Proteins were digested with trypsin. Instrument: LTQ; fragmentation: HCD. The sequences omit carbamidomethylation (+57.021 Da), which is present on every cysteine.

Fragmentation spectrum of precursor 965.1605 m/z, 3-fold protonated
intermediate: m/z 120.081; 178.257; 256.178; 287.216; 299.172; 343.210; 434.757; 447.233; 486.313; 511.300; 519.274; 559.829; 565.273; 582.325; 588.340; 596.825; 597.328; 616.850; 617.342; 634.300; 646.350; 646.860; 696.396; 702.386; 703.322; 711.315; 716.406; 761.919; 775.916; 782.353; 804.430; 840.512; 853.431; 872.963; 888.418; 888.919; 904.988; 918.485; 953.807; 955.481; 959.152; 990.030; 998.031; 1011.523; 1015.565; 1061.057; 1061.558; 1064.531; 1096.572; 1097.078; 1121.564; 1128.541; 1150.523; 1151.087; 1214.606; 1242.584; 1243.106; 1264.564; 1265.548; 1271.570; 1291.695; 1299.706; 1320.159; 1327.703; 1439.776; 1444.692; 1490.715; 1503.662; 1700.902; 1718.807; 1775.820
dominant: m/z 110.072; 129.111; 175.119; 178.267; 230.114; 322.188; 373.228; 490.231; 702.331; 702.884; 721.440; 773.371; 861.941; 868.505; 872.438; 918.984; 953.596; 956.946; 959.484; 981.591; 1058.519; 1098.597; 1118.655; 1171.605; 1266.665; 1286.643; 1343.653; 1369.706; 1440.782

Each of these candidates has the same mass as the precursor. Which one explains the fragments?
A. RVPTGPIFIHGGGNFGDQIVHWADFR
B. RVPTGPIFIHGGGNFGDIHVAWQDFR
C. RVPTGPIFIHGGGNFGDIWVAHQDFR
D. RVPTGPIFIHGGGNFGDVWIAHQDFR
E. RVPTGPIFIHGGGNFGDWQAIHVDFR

The answer is RVPTGPIFIHGGGNFGDIWVAHQDFR, option C. Count the b and y ions that match: 24 for A, 27 for B, 32 for C, 29 for D and 24 for E.

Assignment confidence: 0.99
Identified fragments: [(110.072, "Imm-H"), (120.081, "Imm-F"), (175.119, "y1"), (256.178, "b2"), (322.188, "y2"), (434.757, "b8^2+"), (511.300, "b5"), (559.829, "b10^2+"), (565.273, "y4"), (588.340, "b11^2+"), (616.850, "b12^2+"), (702.331, "y5"), (702.386, "b14^2+"), (702.884, "b14^2+ M+1"), (721.440, "b7"), (773.371, "y6"), (775.916, "b15^2+"), (804.430, "b16^2+"), (840.512, "a8"), (853.431, "b17-17^2+"), (861.941, "b17^2+"), (868.505, "b8"), (872.438, "y7"), (888.418, "y16^2+"), (888.919, "y16^2+ M+1"), (918.485, "b18^2+"), (918.984, "b18^2+ M+1"), (953.596, "a9"), (956.946, "y17^2+"), (959.152, "precursor-18^3+"), (959.484, "precursor-17^3+"), (981.591, "b9"), (1011.523, "b19^2+"), (1058.519, "y8"), (1061.057, "b20^2+"), (1061.558, "b20^2+ M+1"), (1096.572, "b21^2+"), (1097.078, "b21^2+ M+1"), (1118.655, "b10"), (1171.605, "y9"), (1343.653, "y11"), (1490.715, "y12"), (1718.807, "y15"), (1775.820, "y16")]